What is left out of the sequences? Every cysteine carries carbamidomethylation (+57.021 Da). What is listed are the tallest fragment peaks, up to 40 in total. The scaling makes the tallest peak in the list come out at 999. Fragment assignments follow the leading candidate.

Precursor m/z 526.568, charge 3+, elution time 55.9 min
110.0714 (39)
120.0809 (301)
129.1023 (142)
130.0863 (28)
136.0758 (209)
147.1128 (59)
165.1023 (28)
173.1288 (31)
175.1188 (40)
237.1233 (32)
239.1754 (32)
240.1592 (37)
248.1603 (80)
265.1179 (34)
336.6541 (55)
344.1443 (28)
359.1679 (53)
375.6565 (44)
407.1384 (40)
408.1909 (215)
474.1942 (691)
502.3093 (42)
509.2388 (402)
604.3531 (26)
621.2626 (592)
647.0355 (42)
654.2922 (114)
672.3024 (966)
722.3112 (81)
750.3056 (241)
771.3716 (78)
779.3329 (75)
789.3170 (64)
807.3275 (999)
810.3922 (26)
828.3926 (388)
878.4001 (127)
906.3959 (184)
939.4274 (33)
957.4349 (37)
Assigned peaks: 147.11 [y(1)], 248.16 [y(2)], 408.19 [y(3)], 509.24 [y(4)], 672.30 [y(5)], 336.65 [y(5)++], 771.37 [y(6)], 828.39 [y(7)], 957.43 [y(8)], 359.17 [b(3)], 474.19 [b(4)], 621.26 [b(5)], 750.31 [b(6)], 375.66 [b(6)++], 807.33 [b(7)], 906.40 [b(8)], 129.10 [y(1)-H2O], 130.09 [y(1)-NH3], 654.29 [y(5)-H2O], 939.43 [y(8)-H2O], 789.32 [b(7)-H2O], 722.31 [a(6)], 779.33 [a(7)], 878.40 [a(8)], 237.12 [internal YT-CO], 265.12 [internal YT], 120.08 [imm(F)], 136.08 [imm(Y)]
What it could be: {"RSDDFEGVYTCTK": "99%"}
Bond coverage: 10 of 12
Source protein: 5'-AMP-activated protein kinase subunit gamma (SNF4, P12904)
Neutral mass: 1576.682 Da
Order not shown by the fragments: R1-D3

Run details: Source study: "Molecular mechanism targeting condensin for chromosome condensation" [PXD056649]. This one is from Saccharomyces cerevisiae. Sample details: material: recombinant full-length Sgo1 with condensin holo-complex; treatment: BS3 crosslinking; extract: gel band, GluC then trypsin digest. Digestion was done with trypsin. The measurements were made on Orbitrap Fusion Lumos.